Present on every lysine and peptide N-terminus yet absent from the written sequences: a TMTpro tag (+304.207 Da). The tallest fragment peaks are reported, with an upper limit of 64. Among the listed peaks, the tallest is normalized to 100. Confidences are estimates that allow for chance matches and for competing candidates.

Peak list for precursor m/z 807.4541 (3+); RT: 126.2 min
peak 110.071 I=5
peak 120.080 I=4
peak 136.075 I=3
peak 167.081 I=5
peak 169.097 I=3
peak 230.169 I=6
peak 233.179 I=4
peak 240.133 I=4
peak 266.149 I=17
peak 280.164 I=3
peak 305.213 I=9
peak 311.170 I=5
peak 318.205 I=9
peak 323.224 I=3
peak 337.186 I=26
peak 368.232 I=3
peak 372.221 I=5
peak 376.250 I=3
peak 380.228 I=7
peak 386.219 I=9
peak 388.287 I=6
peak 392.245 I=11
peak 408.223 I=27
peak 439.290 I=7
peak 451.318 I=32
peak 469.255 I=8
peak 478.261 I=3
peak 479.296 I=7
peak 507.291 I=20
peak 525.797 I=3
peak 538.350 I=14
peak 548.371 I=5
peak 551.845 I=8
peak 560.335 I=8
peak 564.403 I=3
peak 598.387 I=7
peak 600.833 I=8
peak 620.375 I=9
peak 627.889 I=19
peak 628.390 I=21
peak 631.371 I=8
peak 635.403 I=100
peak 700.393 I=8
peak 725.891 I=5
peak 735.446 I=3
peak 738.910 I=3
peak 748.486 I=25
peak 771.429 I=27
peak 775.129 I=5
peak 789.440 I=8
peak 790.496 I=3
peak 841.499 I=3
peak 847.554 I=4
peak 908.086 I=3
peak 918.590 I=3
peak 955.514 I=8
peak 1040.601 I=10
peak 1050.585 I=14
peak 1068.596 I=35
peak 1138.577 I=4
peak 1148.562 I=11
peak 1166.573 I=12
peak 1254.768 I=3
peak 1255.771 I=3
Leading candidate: SPAAS[+79.9663]APSLPPAAAVLPSK
P(correct): 80%
Runners-up: SPAASAPS[+79.9663]LPPAAAVLPSK (20%)
Neutral mass: 2419.340 Da
Annotation (top candidate): 169.097: PA internal, 240.133: PAA internal, 266.149: PPA internal, 305.213: intact tag, 311.170: PAAA internal, 318.205: y3++, 337.186: PPAA internal, 392.245: b1, 408.223: PPAAA internal, 451.318: y1, 507.291: PPAAAV internal, 538.350: y2, 560.335: b3, 627.889: y10++, 628.390: y10++ 13C, 631.371: b4, 635.403: y3, 700.393: b5-H3PO4, 748.486: y4, 771.429: b6-H3PO4, 847.554: y5, 918.590: y6, 955.514: b8-H3PO4, 1068.596: b9-H3PO4, 1138.577: a9, 1148.562: b9-H2O, 1166.573: b9, 1254.768: y10, 1255.771: y10 13C

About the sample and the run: Sample details: fraction: 1. Digestion: trypsin. Which fragmentation method? HCD.